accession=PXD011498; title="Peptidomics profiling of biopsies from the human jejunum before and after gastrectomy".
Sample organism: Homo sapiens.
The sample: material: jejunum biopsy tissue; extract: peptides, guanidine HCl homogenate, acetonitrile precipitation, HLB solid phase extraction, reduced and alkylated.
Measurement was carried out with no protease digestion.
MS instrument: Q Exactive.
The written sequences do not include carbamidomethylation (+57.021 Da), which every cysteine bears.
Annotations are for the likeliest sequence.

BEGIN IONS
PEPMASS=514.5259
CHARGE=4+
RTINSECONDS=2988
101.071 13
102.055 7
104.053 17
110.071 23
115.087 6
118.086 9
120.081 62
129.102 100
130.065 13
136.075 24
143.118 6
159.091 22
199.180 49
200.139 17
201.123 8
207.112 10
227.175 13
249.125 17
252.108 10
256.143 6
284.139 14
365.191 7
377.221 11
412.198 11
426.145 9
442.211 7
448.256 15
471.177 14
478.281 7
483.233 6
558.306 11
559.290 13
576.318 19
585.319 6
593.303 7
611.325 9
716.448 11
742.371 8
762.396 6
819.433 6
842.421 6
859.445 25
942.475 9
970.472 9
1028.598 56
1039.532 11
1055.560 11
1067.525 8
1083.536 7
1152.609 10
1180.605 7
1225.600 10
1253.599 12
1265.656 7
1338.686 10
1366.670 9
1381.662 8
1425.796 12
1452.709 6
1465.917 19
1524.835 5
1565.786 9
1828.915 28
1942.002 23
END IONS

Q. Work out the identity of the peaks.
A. 118.086 y1; 249.125 y2; 377.221 y3; 448.256 y4; 576.318 y5; 762.396 y6; 859.445 y7; 1828.915 y17; 1942.002 y18; 227.175 b2; 478.281 b5; 559.290 y5-17; 842.421 y7-17; 199.180 a2; 252.108 internal-GGH; 365.191 internal-LGGH; 412.198 internal-PWQ; 483.233 internal-PWQA; 611.325 internal-PWQAK; 742.371 internal-PWQAKM; 101.071 Imm-Q; 104.053 Imm-M; 110.071 Imm-H; 120.081 Imm-F; 159.091 Imm-W

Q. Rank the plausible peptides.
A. ILGGHLDAKGSFPWQAKMV
Probability: 99%
Lower-ranked matches: nothing close

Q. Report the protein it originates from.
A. Haptoglobin (HP, P00738), residues 162 to 180; number of other genes with the same peptide: 1.

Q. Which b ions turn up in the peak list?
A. b2 and b5.

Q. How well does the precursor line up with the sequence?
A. The mass error is -1.3 ppm, as the calculated m/z is 514.5266.